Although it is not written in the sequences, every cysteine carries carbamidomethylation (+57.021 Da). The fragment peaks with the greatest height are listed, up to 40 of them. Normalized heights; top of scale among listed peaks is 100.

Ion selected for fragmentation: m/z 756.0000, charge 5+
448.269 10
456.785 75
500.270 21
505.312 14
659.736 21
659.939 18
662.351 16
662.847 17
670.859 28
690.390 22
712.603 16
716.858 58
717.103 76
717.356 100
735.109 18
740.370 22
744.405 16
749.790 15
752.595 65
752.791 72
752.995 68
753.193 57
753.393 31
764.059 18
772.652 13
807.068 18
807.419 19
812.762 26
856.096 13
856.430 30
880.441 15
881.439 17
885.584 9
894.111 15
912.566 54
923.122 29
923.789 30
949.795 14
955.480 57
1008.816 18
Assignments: y6 = 690.390, y11(2+) = 670.859, y19(3+) = 764.059, y20(3+) = 807.068, y21(3+) = 856.096, y22(3+) = 894.111, y23(3+) = 923.122, y24(3+) = 955.480, b8 = 912.566, b8(2+) = 456.785, b9(2+) = 505.312, b21(3+) = 812.762, y11-NH3(2+) = 662.351, b8-NH3(2+) = 448.269, p-NH3(5+) = 752.595, y11-NH3(2+) 13C = 662.847, p-NH3(5+) 13C = 752.791, p-NH3(5+) 13C2 = 752.995, p-NH3(5+) 13C3 = 753.193, y21(3+) 13C = 856.430
Candidate sequences:
  KKRVEISAPSNFEHRVHTGFDQHEQKFTGLPR (probable)
PTMs: none
Formula: C167H259N53O48
Mass error: +4.8 ppm
Explained intensity: 56%
Backbone bonds with an ion: 8 of 31
From protein: Serine/threonine-protein kinase PAK 4 (PAK4, O96013)
Position in protein: 6-37
Taxon: Homo sapiens

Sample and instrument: The sample under study is from Homo sapiens. Proteins were cut into peptides with trypsin. Fragmentation was carried out by HCD.